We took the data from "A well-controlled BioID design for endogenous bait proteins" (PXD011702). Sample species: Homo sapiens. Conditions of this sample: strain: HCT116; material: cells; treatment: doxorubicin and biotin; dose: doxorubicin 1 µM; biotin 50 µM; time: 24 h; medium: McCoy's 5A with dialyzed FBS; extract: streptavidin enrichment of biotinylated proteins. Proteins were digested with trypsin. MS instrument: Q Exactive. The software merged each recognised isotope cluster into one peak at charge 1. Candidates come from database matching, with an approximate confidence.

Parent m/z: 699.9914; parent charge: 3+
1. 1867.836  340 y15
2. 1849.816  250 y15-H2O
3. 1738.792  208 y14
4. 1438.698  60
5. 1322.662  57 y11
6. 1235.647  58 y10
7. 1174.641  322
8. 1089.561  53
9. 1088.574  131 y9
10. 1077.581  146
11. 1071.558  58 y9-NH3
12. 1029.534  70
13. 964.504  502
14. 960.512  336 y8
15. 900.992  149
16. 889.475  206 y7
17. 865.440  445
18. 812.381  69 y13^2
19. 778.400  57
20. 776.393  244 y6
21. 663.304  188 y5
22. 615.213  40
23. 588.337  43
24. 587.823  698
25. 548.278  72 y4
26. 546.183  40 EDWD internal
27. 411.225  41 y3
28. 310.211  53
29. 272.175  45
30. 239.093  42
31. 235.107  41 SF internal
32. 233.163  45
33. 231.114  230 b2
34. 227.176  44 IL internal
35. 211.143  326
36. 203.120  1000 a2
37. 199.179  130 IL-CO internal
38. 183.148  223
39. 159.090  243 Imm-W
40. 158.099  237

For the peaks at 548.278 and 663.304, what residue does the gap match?
Gap of 115.026 observed, consistent with residue mass 115.027 for aspartate (D).

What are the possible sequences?
- MVEDWDSFQAILDHTYK 0.99

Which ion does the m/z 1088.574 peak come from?
The ion at m/z 1088.574 is y9, corresponding to the last 9 residues (QAILDHTYK), charge 1+.

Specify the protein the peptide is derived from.
Actin-like protein 6A (ACTL6A, O96019), residues 92 to 108.